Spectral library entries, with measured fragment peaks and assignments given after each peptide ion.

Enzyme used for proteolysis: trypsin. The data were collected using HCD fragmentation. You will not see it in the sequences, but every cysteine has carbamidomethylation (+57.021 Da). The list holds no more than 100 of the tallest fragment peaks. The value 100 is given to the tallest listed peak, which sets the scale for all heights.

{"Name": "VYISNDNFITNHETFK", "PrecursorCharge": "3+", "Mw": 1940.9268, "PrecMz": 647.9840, "data": [[155.118, 5], [157.134, 6], [159.077, 6], [159.093, 6], [166.061, 5], [173.093, 5], [173.129, 25], [175.120, 6], [183.112, 7], [184.072, 8], [187.144, 7], [199.181, 9], [200.140, 20], [201.123, 16], [202.083, 8], [212.067, 12], [216.098, 5], [221.129, 5], [226.084, 6], [228.134, 8], [229.093, 25], [230.078, 12], [232.141, 11], [235.144, 100, "a2"], [237.134, 6], [243.110, 5], [246.129, 6], [246.182, 6], [249.128, 6], [249.161, 27], [261.158, 6], [263.140, 46, "b2"], [277.155, 8, "y2-NH3"], [288.136, 6], [294.182, 9, "y2"], [297.156, 6], [302.136, 5], [317.110, 8, "internal SND"], [339.168, 16], [360.135, 9], [370.175, 6], [387.189, 6], [389.219, 5], [395.231, 7, "y3"], [431.155, 6, "internal SNDN"], [434.265, 6], [452.247, 5], [482.196, 7], [524.274, 7, "y4"], [560.282, 5], [578.225, 8], [598.283, 5], [616.327, 7], [636.336, 5], [637.312, 5], [646.286, 7], [661.331, 14, "y5"], [662.349, 11], [667.833, 5], [681.343, 6], [683.831, 5], [702.340, 5], [703.354, 6], [707.327, 5], [719.375, 16], [740.351, 7, "y12 2+"], [743.376, 6], [744.860, 6], [753.381, 7], [758.448, 5], [766.843, 5], [774.867, 5, "y13-H2O 2+"], [775.369, 23, "y6"], [776.361, 8], [783.874, 32, "y13 2+"], [792.909, 11], [794.396, 14], [801.900, 5], [810.395, 6], [819.403, 8], [840.409, 10, "y14 2+"], [853.379, 8], [854.418, 8], [858.437, 10], [876.424, 40, "y7"], [966.455, 6], [989.510, 30, "y8"], [990.497, 18], [999.482, 5], [1000.482, 5], [1018.473, 6], [1050.508, 5], [1095.577, 5], [1096.596, 5], [1123.590, 10], [1136.570, 12, "y9"], [1250.629, 11, "y10"], [1251.616, 6], [1365.655, 5, "y11"], [1567.740, 6]]}
Confidence: confident, 99%